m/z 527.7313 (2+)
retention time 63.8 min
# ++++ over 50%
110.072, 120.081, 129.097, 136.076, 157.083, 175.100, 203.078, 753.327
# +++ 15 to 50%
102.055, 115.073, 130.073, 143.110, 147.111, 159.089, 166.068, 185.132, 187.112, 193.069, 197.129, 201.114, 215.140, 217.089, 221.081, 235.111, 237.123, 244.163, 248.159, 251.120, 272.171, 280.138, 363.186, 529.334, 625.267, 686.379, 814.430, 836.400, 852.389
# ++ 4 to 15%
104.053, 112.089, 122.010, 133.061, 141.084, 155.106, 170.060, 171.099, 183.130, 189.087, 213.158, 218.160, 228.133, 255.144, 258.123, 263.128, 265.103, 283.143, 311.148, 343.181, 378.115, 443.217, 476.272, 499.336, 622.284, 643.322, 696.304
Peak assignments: {"y1+": 147.111, "y2+": 248.159, "y3+": 363.186, "y4+": 476.272, "y5+": 625.267, "y6+": 696.304, "y7+": 753.327, "y8+": 852.389}
Likeliest peptide: SDVGAC(+45.99)LDTK
Match probability: 99%
Modified residues: methylthio (MMTS) blocking on C6 | Chemical formula: C41H71N11O17S2 | Mass error: +0.9 ppm | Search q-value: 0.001 | Protein's organism: Gallus gallus | Observed mass: 1053.448 Da | Specificity: one end was not made by the enzyme

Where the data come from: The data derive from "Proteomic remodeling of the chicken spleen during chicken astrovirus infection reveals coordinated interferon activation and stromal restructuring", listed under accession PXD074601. The specimen is from Gallus gallus. Spleen homogenized in SDS buffer, FASP digestion with trypsin/LysC after TCEP reduction and MMTS alkylation; nanoAcquity UPLC RP-18 160 min gradient, Q Exactive, data-dependent top-12 MS/MS, label-free quantification. Sample details: strain: specific-pathogen-free White Leghorn; material: spleen; time: 4 days post-infection. Digestion enzyme: trypsin. Instrument used: Q Exactive.